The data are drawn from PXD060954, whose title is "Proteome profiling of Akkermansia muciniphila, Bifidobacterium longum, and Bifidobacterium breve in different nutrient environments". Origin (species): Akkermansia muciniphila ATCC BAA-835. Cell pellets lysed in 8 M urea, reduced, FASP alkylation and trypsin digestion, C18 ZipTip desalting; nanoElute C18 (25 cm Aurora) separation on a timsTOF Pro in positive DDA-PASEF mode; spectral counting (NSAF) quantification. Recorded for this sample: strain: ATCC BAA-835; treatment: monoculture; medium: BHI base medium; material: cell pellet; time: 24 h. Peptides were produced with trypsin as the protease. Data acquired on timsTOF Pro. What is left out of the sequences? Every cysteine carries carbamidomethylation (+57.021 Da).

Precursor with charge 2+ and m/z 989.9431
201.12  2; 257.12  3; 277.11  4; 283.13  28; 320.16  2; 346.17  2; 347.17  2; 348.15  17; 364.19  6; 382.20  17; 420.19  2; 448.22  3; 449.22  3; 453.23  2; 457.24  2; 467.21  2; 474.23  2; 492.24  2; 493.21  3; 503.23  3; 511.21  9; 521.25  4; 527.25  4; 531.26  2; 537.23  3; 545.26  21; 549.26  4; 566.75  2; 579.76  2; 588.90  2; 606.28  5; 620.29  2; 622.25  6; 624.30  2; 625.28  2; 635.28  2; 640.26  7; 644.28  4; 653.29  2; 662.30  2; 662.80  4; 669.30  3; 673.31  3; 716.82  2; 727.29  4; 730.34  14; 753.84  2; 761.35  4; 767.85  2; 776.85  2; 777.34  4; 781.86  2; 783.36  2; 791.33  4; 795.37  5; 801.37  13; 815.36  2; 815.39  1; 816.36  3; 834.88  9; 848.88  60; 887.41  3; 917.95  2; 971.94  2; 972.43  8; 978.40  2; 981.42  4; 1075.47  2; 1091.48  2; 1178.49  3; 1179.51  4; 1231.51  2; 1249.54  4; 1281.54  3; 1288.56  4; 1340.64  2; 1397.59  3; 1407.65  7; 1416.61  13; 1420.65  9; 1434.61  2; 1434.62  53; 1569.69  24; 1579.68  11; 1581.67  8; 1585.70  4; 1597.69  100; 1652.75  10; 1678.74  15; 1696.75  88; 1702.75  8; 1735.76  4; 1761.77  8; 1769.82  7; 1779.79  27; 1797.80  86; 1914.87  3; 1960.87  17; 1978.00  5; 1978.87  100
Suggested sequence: EFAYESNHLSAGQYVTY
Match probability: 0.99
Elemental formula: C90H123N21O30
Precursor mass error: -1.4 ppm
Intensity explained: 79%
Bonds covered: 14 of 16
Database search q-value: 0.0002
Protein: Small ribosomal subunit protein bS6 (rpsF, B2UL25)
Organism: Akkermansia muciniphila
Order not fixed by the main ion series: E1-F2, N7-H8
Ion assignments: {"y2 +TY": 283.13, "y3 +V": 382.20, "y4 +Y": 545.26, "y5 +Q": 673.31, "y6 +G": 730.34, "y7 +A": 801.37, "y14 2+": 816.36, "y15 +A": 1702.75, "b2 +EF": 277.11, "b3 +A": 348.15, "b4 +Y": 511.21, "b5 +E": 640.26, "b6 +S": 727.29, "b8 +NH": 978.40, "b9 +L": 1091.48, "b10 +S": 1178.49, "b11 +A": 1249.54, "b11 2+": 625.28, "b13 +GQ": 1434.62, "b14 +Y": 1597.69, "b15 +V": 1696.75, "b15 2+": 848.88, "b16 +T": 1797.80, "y3-H2O": 364.19, "y4-H2O": 527.25, "y7-H2O": 783.36, "b4-H2O": 493.21, "b5-H2O": 622.25, "b9-H2O 2+": 537.23, "b12-H2O": 1288.56, "b13-H2O": 1416.61, "b14-H2O": 1579.68, "b15-H2O": 1678.74, "b16-H2O": 1779.79, "a3": 320.16, "a14": 1569.69, "precursor-NH3 2+": 981.42, "precursor": 1978.87, "internal-LS": 201.12, "internal-AGQ": 257.12, "internal-AGQY": 420.19, "internal-GQYV": 448.22}